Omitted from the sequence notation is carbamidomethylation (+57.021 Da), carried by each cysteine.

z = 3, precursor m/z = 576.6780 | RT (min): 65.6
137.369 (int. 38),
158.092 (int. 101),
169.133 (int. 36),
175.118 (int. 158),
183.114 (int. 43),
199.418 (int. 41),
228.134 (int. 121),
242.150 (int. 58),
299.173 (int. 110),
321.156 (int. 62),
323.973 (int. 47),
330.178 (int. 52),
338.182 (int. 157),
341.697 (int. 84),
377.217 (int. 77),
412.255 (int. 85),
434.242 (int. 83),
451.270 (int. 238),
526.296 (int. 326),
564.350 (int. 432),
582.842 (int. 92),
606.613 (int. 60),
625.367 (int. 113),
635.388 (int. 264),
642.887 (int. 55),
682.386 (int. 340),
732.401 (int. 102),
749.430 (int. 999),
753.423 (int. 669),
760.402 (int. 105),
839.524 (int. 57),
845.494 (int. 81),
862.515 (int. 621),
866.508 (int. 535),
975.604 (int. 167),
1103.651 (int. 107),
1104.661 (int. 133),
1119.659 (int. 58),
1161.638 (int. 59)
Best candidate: KGGSPVVGAILNALLYR
Certainty: 0.99
Mods: none | Chemical formula: C79H134N22O21 | Precursor mass error: +1.6 ppm | Intensity explained: 92% | Bond coverage: 12 of 16 | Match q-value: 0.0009 | Protein match: Precorrin-8X methylmutase (cobH, E6MI77) | Residues: 192-208 | Species: Pseudoramibacter alactolyticus | Precursor neutral mass: 1727.012 Da
Assignments:
158.092,y1-NH3
175.118,y1
228.134,int LN
242.150,int GAI
299.173,int LNA
321.156,y2-NH3
330.178,b4
338.182,y2
341.697,b8(2+)
377.217,b9(2+)
412.255,int AILN
434.242,y3-NH3
451.270,y3
526.296,b6
564.350,y4
582.842,b13(2+)
625.367,b7
635.388,y5
642.887,y12-NH3(2+)
682.386,b8
732.401,y6-NH3
749.430,y6
753.423,b9
845.494,y7-NH3
862.515,y7
866.508,b10
975.604,y8
1103.651,y10
1104.661,y10 iso1

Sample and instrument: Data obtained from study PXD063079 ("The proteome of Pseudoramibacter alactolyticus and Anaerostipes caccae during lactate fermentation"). Species in the dataset: Anaerostipes caccae and Pseudoramibacter alactolyticus. Experimental condition: material: cells; time: mid-exponential phase. The proteins were cleaved with trypsin. MS2 spectra: HCD, acquired on Q Exactive.